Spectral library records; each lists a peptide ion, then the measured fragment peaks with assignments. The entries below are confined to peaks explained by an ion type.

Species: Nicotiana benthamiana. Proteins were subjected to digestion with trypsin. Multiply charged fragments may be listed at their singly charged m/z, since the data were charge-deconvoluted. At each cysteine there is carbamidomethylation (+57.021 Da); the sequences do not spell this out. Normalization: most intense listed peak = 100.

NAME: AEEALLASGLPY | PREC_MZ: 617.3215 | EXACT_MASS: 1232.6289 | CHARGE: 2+
279.134  100 = y2; 201.087  11 = b2; 136.076  7 = Imm-Y; 514.251  6 = b5; 173.092  5 = a2;
401.167  5 = b4; 330.130  4 = b3; 329.182  3 = internal LASG; 216.098  2 = internal ASG; 627.335  2 = b6;
486.257  2 = a5; 102.055  2 = Imm-E; 314.172  2 = internal EAL; 198.087  2 = internal ASG-H2O; 185.129  1 = internal AL;
698.373  1 = b7; 824.416  1 = b9-H2O; 199.180  1 = internal LL-CO; 312.119  1 = b3-H2O; 383.156  1 = b4-H2O;
443.215  1 = internal EEAL; 842.425  1 = b9; 259.093  1 = internal EE; 227.175  1 = internal LL
Confidence: high, 99%

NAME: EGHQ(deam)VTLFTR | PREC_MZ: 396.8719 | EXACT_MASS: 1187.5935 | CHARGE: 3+
423.235  100 = y3; 120.081  35 = Imm-F; 536.319  32 = y4; 276.166  27 = y2; 635.278  27 = b6-H2O;
175.119  21 = y1; 435.162  17 = b4-H2O; 534.231  13 = b5-H2O; 653.288  9 = b6; 306.119  9 = b3-H2O;
552.241  9 = b5; 453.173  9 = b4; 324.130  8 = b3; 637.367  8 = y5; 110.072  7 = Imm-H;
259.140  7 = y2-NH3; 187.144  6 = internal TL-CO; 102.055  4 = a1; 406.208  4 = y3-NH3; 405.224  4 = y3-H2O;
158.092  3 = y1-NH3; 212.121  3 = y3^2; 524.246  3 = a5; 249.123  3 = internal FT; 267.109  3 = internal HQ(deam);
221.128  3 = internal FT-CO; 748.362  2 = b7-H2O; 195.088  2 = internal GH; 215.139  2 = internal TL; 425.178  1 = a4;
625.294  1 = a6; 423.199  1 = internal GHQ(deam)V
Confidence: high, 99%

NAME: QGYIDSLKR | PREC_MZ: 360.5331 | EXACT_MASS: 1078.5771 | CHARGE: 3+
136.076  100 = Imm-Y; 618.358  71 = y5; 503.330  51 = y4; 175.119  38 = y1; 303.214  32 = y2;
731.441  20 = y6; 416.297  18 = y3; 559.252  17 = b5-H2O; 309.682  14 = y5^2; 169.061  14 = b2-NH3;
168.077  10 = b2-H2O; 444.224  10 = b4-H2O; 331.140  9 = b3-H2O; 101.071  7 = a1; 646.285  4 = b6-H2O
Confidence: high, 99%

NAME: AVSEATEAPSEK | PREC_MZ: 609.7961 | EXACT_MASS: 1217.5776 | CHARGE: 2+
143.118  100 = a2; 1048.479  77 = y10; 460.240  55 = y4; 171.113  52 = b2; 832.404  51 = y8;
761.368  38 = y7; 531.277  34 = y5; 217.082  30 = internal SE; 660.319  19 = y6; 189.087  18 = internal SE-CO;
961.448  15 = y9; 258.145  11 = b3; 288.119  11 = internal SEA; 814.394  9 = y8-H2O; 129.102  9 = y1-H2O;
147.113  9 = y1; 1030.469  8 = y10-H2O; 240.134  7 = b3-H2O; 369.177  6 = b4-H2O; 943.437  5 = b10;
442.229  5 = y4-H2O; 199.071  4 = internal SE-H2O; 270.108  3 = internal SEA-H2O; 187.108  3 = internal VS; 440.214  3 = b5-H2O;
363.187  2 = y3; 173.092  2 = internal AT; 642.309  2 = y6-H2O; 373.171  2 = internal ATEA
Confidence: high, 99%

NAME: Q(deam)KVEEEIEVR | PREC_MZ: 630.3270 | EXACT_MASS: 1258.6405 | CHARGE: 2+
1002.511  100 = y8; 903.442  94 = y7; 240.134  71 = b2-H2O; 774.399  43 = y6; 357.213  30 = b3;
274.187  30 = y2; 645.357  25 = y5; 339.203  23 = b3-H2O; 1259.648  21 = parent; 175.119  16 = y1;
516.314  16 = y4; 258.145  13 = b2; 403.230  12 = y3; 885.432  10 = y7-H2O; 1130.606  8 = y9;
468.246  6 = b4-H2O; 201.123  4 = internal VE-CO; 229.118  3 = internal VE; 756.389  3 = y6-H2O; 597.288  3 = b5-H2O;
486.256  2 = b4; 839.413  2 = b7-H2O; 241.118  2 = b2-NH3; 102.055  2 = a1
Confidence: high, 99%

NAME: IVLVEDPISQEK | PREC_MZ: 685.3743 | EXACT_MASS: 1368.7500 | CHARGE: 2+
213.160  100 = b2; 185.165  96 = a2; 701.383  66 = y6; 945.452  51 = y8; 1157.606  50 = y10;
1044.521  36 = y9; 326.244  35 = b3; 816.411  23 = y7; 491.246  18 = y4; 147.113  8 = y1;
927.443  8 = y8-H2O; 129.102  7 = y1-H2O; 201.123  5 = internal IS; 342.203  5 = internal LVE; 425.312  4 = b4;
397.317  4 = a4; 229.118  4 = internal VE; 101.071  4 = Imm-Q; 457.229  4 = internal LVED; 130.086  4 = y1-NH3;
173.129  3 = internal IS-CO; 102.055  3 = Imm-E; 183.149  3 = internal PI-CO; 276.155  3 = y2; 312.228  3 = internal VLV;
404.214  3 = y3; 211.144  3 = internal PI; 1256.675  3 = y11; 216.098  3 = internal SQ; 555.278  2 = internal PISQE;
183.113  2 = internal IS-H2O; 386.203  2 = y3-H2O
Confidence: fairly high, 90%